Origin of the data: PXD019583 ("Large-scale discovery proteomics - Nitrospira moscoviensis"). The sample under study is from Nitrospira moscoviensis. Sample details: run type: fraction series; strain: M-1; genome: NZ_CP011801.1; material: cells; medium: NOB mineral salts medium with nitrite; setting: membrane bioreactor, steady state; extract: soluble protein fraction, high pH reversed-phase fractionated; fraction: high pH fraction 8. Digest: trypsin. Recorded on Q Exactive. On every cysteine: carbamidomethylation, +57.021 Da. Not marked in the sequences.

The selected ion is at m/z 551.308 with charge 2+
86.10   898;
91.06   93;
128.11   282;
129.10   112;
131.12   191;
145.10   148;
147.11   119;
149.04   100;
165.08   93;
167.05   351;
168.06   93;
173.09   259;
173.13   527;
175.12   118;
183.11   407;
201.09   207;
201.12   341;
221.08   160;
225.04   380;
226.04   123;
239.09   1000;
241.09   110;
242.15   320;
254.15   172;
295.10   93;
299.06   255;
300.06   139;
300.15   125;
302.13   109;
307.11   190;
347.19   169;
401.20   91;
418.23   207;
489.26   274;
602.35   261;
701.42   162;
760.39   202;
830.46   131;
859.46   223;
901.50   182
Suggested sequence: VTAEVIAAAEK 99%
PTMs: none
Intensity explained: 52%
Bonds covered: 8 of 10
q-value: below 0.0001
Taxon: Nitrospira moscoviensis
Stretches of unproven order: V1-T2, A9-E10
Explained peaks: 147.11 is y1, 347.19 is y3, 418.23 is y4, 489.26 is y5, 602.35 is y6, 701.42 is y7, 830.46 is y8, 901.50 is y9, 201.12 is b2, 401.20 is b4, 129.10 is y1-H2O, 183.11 is b2-H2O, 254.15 is b3-H2O, 173.13 is a2, 145.10 is int. TA-CO, 173.09 is int. TA, 201.09 is int. AE, 300.15 is int. AEV, 302.13 is int. TAE, 86.10 is imm L/I